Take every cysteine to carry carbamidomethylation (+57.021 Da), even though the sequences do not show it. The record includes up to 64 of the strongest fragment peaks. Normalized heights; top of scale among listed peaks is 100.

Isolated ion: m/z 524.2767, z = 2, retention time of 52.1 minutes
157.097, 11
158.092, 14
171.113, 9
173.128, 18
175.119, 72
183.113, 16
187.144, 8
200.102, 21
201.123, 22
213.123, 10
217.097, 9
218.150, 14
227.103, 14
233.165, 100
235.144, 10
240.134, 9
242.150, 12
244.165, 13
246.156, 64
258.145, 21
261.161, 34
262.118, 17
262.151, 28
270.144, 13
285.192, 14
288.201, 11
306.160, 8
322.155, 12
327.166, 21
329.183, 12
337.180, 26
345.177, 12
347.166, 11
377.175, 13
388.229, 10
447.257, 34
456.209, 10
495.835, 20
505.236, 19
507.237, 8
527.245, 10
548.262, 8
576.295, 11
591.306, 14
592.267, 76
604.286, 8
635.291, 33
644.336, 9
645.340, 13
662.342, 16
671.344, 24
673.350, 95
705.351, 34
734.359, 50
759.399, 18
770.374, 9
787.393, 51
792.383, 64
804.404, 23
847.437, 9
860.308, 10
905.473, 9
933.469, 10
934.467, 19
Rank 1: IFNPETQAK (99%)
PTMs: none | Precursor error: -0.8 ppm | Bonds covered: 6 of 8 | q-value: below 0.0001 | Protein: Deoxyribodipyrimidine photolyase (phrB, Q5LS53) | Protein positions: 399-407 | Neutral mass: 1046.539 Da | Residues whose order the peaks leave open: T6-Q7, A8-K9
Labelled peaks:
233.165,a2
673.350,y6
787.393,y7
447.257,y4
261.161,b2
337.180,y6^2+
201.123,y2-NH3
934.467,y8
218.150,y2
329.183,y3-NH3
576.295,y5
527.245,internal PETQA
456.209,internal PETQ
770.374,y7-NH3

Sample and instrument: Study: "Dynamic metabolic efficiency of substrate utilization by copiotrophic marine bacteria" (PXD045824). Organisms in this study: Alteromonas macleodii and Ruegeria pomeroyi DSS-3. The sample: strain: DSS-3; material: cells; medium: acetate. Peptides were generated by digestion with trypsin. Run on Orbitrap Fusion.